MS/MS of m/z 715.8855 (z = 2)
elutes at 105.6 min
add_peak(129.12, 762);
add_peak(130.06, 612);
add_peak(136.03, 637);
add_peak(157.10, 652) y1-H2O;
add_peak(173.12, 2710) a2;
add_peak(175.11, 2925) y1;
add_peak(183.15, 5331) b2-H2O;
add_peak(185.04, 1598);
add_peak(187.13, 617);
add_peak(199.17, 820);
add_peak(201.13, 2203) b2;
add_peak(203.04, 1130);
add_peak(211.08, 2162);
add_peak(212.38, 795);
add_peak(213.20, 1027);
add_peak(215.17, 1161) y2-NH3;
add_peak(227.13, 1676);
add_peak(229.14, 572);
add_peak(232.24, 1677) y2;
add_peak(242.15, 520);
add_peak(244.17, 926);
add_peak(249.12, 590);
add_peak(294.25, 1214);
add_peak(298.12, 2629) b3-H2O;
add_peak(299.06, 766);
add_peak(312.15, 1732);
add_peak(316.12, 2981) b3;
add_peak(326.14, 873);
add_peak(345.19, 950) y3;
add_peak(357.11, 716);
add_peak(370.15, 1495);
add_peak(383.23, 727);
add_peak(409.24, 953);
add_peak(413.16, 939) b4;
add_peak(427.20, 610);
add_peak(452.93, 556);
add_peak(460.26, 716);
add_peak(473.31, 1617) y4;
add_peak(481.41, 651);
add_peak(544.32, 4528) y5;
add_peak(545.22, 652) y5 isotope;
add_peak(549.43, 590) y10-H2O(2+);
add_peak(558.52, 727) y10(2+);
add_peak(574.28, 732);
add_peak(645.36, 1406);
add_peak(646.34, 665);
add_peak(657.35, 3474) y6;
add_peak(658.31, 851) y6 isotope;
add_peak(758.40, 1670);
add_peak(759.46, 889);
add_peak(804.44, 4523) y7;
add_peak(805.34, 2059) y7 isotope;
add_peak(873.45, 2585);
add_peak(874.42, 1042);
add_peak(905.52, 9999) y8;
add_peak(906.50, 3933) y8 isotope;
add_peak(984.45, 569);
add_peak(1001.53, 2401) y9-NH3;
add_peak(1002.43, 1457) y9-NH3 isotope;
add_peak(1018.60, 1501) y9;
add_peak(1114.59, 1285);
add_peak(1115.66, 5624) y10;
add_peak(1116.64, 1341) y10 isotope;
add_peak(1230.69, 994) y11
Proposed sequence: AEDPITFLAQLGR [almost certain, 99%]
Mods: none | Monoisotopic mass: 1429.7565 Da | Precursor error: -0.1 ppm | Intensity explained: 66% | Precursor neutral mass: 1429.756 Da

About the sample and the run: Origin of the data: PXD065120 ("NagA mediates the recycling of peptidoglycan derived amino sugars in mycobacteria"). Sample source (organism): Mycolicibacterium smegmatis. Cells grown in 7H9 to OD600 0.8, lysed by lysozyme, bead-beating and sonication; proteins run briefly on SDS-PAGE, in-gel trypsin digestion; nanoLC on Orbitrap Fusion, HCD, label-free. Conditions of this sample: material: whole cells; medium: Middlebrook 7H9; time: mid-exponential phase (OD600 0.8); genotype: nagA deletion mutant. Cleaved with trypsin. Data acquired on Orbitrap Fusion. Low-resolution MS/MS; allow 0.5 m/z on fragment masses.